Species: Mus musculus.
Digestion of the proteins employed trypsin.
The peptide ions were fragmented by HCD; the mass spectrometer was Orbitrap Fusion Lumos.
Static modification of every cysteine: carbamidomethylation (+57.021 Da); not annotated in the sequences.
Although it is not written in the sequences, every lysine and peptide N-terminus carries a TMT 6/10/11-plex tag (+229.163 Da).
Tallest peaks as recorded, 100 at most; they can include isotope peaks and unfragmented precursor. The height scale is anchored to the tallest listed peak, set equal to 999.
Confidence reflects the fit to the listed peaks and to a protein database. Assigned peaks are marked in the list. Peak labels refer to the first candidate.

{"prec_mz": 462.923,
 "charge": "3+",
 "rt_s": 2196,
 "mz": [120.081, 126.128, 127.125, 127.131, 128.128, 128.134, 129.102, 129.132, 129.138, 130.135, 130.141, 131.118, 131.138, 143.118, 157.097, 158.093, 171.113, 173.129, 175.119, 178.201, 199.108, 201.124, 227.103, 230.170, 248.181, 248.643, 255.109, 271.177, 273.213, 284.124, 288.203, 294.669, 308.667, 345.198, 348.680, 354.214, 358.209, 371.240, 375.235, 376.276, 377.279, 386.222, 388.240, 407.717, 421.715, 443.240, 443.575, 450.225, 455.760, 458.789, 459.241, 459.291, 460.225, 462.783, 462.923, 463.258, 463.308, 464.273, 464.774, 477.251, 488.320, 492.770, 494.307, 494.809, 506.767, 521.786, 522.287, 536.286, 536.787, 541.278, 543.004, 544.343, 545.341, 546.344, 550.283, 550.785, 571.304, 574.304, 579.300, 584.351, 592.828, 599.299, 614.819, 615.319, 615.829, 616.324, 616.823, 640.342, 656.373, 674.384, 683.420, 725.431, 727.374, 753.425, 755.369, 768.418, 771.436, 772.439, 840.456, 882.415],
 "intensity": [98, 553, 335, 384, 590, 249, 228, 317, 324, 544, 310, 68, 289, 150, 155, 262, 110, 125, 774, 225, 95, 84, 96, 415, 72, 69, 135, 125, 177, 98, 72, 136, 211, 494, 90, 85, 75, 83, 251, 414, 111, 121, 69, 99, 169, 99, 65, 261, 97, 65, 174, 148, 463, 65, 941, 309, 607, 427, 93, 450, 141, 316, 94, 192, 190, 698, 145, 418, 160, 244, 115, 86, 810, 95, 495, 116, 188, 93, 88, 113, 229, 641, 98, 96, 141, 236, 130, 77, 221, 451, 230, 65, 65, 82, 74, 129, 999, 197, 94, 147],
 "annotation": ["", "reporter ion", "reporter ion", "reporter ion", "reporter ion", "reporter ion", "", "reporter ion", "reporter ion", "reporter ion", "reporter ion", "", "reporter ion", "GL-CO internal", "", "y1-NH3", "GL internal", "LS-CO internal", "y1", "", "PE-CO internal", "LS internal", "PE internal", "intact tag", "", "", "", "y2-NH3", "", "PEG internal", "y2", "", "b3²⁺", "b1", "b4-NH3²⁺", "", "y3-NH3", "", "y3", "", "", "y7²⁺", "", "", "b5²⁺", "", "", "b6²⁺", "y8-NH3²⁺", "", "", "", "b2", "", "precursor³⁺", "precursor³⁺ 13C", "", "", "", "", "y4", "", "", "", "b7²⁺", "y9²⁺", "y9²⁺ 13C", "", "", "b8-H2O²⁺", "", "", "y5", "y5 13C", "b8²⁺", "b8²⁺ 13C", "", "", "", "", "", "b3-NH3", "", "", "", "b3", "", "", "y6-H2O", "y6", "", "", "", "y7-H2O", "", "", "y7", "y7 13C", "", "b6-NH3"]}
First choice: DDRPEGLSLR
Est. probability: 99%
Next best: none close
Explained intensity: 67%; Backbone bonds with an ion: 9 of 9; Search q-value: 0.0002; Protein's organism: Mus musculus; Order not fixed by the main ion series: none